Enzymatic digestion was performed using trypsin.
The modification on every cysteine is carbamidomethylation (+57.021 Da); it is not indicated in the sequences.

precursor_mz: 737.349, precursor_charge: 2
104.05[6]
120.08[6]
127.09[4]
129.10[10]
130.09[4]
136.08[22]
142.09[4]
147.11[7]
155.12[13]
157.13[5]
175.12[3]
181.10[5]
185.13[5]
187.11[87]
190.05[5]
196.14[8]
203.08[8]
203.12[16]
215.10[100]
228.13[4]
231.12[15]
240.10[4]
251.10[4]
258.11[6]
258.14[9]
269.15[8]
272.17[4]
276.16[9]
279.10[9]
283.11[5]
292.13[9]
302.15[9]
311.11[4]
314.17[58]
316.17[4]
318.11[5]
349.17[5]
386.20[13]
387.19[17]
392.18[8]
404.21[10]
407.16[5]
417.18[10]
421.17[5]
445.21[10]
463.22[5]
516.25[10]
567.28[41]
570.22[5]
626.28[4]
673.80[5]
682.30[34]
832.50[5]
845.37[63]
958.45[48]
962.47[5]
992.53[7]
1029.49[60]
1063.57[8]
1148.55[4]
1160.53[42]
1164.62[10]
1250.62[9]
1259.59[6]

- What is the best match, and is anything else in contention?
  1. DVVMALYDYQEK, probability 99%

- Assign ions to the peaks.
    215.10 b2
  187.11 a2
  845.37 y6
  1029.49 y8
  314.17 b3
  958.45 y7
  1160.53 y9
  567.28 y4
  682.30 y5
  136.08 Imm-Y
  387.19 y3-NH3
  203.12 int VM-CO
  231.12 int VM
  386.20 y3-H2O
  445.21 b4
  516.25 b5
  129.10 y1-H2O
  404.21 y3
  292.13 int YQ
  258.14 y2-H2O
  302.15 int VMA
  279.10 int YD
  276.16 y2
  392.18 int LYD
  203.08 int MA
  147.11 y1
  104.05 Imm-M
  258.11 int QE
  1259.59 y10
  407.16 int DYQ
  463.22 int ALYD
  570.22 int YDYQ
  185.13 int AL
  157.13 int AL-CO
  421.17 int YQE
  251.10 int YD-CO
  240.10 int QE-H2O
  316.17 int MAL
  130.09 y1-NH3
Likely also present: M[Oxidation]YTACGAVFLLGR [z=2] - y1 175.12, b2 311.11, y8 832.50, y9 992.53, y10 1063.57, y11 1164.62